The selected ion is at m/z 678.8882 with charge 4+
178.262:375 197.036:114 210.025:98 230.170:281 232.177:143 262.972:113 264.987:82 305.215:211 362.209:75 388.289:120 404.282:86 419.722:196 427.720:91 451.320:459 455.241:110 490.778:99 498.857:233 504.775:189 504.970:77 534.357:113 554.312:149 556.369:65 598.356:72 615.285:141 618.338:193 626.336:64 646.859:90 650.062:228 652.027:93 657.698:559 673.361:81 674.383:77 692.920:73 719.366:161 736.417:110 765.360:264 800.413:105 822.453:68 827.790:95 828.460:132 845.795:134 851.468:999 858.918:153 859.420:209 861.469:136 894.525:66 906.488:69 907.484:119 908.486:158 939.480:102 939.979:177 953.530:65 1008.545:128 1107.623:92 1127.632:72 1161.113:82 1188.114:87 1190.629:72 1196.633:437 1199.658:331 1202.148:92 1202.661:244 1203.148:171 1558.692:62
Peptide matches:
* (+304.21)-SEEDMK(+304.21)GSEDLK(+304.21)K(+304.21) (fairly confident)
PTMs: a TMTpro tag on the N-terminus, a TMTpro tag on K6, a TMTpro tag on K12 and a TMTpro tag on K13
Precursor error: +2.9 ppm
Share of listed intensity explained: 19%
Species: Mus musculus
What each peak is:
ion	m/z
y1	451.320
y3^2	498.857
y4^2	556.369
y7^2	692.920
y9^3	650.062
b4	765.360
b10^2	858.918
parent-18^4	674.383
cleaved tag	305.215
b10^2+i	859.420

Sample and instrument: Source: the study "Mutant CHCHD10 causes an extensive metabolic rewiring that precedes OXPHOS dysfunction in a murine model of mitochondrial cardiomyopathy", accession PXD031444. Taxon: Mus musculus. Cleavage enzyme: trypsin. The instrument in this experiment was Orbitrap Fusion Lumos; ions were fragmented by HCD.